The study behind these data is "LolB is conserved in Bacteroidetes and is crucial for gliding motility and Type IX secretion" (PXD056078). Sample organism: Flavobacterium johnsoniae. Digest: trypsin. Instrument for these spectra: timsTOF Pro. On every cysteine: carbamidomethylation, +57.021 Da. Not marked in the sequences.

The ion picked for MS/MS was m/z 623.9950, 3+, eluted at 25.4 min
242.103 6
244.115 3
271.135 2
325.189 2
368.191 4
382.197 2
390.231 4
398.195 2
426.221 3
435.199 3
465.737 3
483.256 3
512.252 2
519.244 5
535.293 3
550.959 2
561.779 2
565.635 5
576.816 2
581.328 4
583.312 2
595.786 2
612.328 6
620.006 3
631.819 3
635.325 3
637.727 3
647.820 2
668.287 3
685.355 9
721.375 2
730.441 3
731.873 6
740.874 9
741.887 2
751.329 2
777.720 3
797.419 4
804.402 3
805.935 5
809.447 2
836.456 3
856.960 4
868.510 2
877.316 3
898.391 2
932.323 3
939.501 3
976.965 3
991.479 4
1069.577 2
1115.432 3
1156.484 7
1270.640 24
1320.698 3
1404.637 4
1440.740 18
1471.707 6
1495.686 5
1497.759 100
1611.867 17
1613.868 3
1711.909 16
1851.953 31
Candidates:
1. SATIGAVSNSDHQLVVSGK: 0.99
PTMs: none
Elemental formula: C78H132N24O29
Monoisotopic mass: 1868.9592 Da
Explained intensity: 51%
Organism: Flavobacterium johnsoniae
Precursor neutral mass: 1868.963 Da
Termini: one end was not made by the enzyme
Order not shown by the fragments: S1-A2, S8-N9, S10-H12, Q13-V15, V16-K19
Peak identities: 390.231 y4, 730.441 y7, 1069.577 y10, 535.293 y10++, 1270.640 y12, 685.355 y13++, 1440.740 y14, 1497.759 y15, 805.935 y16++, 1711.909 y17, 740.874 b15++, 583.312 y11-H2O++, 797.419 y16-NH3++, 483.256 b6-H2O, 731.873 b15-H2O++